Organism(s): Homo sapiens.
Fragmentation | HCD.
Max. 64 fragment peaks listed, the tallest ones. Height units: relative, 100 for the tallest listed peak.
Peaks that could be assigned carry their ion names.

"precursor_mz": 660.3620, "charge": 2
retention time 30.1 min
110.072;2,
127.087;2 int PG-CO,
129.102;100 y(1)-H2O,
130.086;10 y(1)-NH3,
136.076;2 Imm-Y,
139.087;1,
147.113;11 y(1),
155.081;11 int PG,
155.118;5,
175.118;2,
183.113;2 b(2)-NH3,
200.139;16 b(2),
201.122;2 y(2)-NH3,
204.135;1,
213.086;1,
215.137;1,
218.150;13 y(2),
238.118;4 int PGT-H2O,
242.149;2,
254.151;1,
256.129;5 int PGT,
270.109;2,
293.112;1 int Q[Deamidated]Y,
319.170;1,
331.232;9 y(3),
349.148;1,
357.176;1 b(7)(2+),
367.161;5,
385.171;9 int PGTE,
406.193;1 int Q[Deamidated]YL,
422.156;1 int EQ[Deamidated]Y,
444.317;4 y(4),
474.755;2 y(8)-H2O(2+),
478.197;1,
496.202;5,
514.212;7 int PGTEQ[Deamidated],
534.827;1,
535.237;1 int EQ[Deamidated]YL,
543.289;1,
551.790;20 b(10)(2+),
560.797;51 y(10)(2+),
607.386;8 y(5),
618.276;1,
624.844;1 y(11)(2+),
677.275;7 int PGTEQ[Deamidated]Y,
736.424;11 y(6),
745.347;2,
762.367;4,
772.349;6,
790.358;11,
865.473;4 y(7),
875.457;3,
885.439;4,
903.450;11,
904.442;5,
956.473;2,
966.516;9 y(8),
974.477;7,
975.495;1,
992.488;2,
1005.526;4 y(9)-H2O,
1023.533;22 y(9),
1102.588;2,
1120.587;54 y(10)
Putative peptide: AKPGTEQ[Deamidated]YLLAK [99%]
PTMs: deamidation on Q7
Formula: C60H98N14O19
Monoisotopic mass: 1318.7133 Da
Error: -2.9 ppm
Bond coverage: 11 of 11
Taxon: Homo sapiens